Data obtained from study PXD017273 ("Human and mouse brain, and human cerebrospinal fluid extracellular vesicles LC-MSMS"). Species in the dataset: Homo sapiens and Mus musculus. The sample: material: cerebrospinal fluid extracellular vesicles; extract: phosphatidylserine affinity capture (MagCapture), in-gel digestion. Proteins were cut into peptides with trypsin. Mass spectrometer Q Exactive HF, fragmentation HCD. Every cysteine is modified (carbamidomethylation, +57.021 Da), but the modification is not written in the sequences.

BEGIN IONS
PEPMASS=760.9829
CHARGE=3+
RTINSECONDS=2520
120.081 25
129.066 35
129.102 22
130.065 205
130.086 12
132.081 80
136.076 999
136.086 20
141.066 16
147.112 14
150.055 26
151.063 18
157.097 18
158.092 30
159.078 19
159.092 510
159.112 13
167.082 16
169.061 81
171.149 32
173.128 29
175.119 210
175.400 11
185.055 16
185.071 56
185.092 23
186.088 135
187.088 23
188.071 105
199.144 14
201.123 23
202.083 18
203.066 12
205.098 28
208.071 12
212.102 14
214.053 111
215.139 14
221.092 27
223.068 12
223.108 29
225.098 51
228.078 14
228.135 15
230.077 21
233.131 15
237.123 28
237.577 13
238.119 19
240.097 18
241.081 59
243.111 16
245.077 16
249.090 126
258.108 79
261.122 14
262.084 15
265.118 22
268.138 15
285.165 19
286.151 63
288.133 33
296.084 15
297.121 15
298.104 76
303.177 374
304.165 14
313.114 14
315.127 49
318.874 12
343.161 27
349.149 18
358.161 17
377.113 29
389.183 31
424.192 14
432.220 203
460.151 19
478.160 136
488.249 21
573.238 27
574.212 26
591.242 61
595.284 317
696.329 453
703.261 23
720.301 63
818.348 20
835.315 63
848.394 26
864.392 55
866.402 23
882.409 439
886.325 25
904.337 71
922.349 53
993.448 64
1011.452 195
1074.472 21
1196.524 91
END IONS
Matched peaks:
136.076 → imm(Y)
159.092 → imm(W)
696.329 → y5
882.409 → y6
303.177 → y2
595.284 → y4
175.119 → y1
432.220 → y3
1011.452 → y7
478.160 → b4
186.088 → GQ internal
249.090 → b2
1196.524 → y9
258.108 → QE internal
904.337 → b8-H2O
993.448 → y7-H2O
286.151 → y2-NH3
835.315 → b7
591.242 → b5
864.392 → y6-H2O
922.349 → b8
315.127 → GQE internal
288.133 → WT internal
158.092 → y1-NH3
377.113 → M[Oxidation]ND internal
237.123 → TY-CO internal
573.238 → b5-H2O
221.092 → YG internal
343.161 → NDL internal
574.212 → b5-NH3
185.092 → b2-CH4SO
703.261 → b6-NH3
265.118 → TY internal
230.077 → ND internal
460.151 → b4-H2O
285.165 → y2-H2O
240.097 → QE-H2O internal
349.149 → YGQ internal
202.083 → ND-CO internal
358.161 → DLE internal
245.077 → ED internal
185.055 → DS-H2O internal
297.121 → GQE-H2O internal
262.084 → M[Oxidation]N internal
203.066 → DS internal
First choice: TM[Oxidation]NDLEDSYGQEWTYEQR (confidence 99%)
Matched intensity: 75% | Bonds covered: 13 of 17 | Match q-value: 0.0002 | Organism: Homo sapiens | Neutral mass: 2279.927 Da